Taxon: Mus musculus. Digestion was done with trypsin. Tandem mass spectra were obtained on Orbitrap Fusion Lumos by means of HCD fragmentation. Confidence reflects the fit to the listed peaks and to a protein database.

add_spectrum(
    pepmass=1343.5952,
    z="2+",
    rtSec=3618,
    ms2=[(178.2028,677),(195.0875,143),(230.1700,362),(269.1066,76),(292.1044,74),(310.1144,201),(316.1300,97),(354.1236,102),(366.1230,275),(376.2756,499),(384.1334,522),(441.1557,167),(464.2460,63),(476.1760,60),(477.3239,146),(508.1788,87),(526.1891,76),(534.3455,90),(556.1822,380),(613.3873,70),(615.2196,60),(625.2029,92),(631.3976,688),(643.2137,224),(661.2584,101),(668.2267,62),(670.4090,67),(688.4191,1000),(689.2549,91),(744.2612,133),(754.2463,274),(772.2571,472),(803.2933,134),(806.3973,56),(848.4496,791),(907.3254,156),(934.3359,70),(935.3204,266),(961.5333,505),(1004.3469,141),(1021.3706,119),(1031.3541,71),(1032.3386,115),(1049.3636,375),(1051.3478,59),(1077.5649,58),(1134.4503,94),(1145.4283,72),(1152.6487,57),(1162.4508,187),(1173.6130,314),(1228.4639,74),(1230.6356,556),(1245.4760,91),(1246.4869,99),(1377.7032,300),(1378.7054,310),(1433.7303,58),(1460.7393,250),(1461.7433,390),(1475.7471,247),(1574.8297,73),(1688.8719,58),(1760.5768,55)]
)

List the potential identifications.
{"DMHGDSEYNIM(ox)FGPDIC(cam)GPGTK(tmt)": "very high"}

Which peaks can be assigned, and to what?
- int. HG, 195.09
- whole tag, 230.17
- int. MH, 269.11
- int. HGD, 310.11
- b3-H2O+, 366.12
- y1+, 376.28
- b3+, 384.13
- b4+, 441.16
- y2+, 477.32
- y3+, 534.35
- b5+, 556.18
- y4-H2O+, 613.39
- a6+, 615.22
- b6-H2O+, 625.20
- y4+, 631.40
- b6+, 643.21
- y5-H2O+, 670.41
- y5+, 688.42
- a7+, 744.26
- b7-H2O+, 754.25
- b7+, 772.26
- y6+, 848.45
- a8+, 907.33
- b8+, 935.32
- y7+, 961.53
- a9+, 1021.37
- b9-H2O+, 1031.35
- b9-NH3+, 1032.34
- b9+, 1049.36
- a10+, 1134.45
- b10-NH3+, 1145.43
- b10+, 1162.45
- y9+, 1173.61
- y10+, 1230.64
- b11-CH4SO+, 1245.48
- b11-CH4SO+ iso1, 1246.49
- y11+, 1377.70
- y11+ iso1, 1378.71
- y12-CH4SO+, 1460.74
- y12-CH4SO+ iso1, 1461.74

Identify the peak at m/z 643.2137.
m/z 643.2137, ion b6+, the first 6 residues (DMHGDS), charge 1+.

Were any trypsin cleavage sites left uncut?
None were missed.

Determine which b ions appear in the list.
b3, b4, b5, b6, b7, b8, b9 and b10.

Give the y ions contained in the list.
y1, y2, y3, y4, y5, y6, y7, y9, y10 and y11.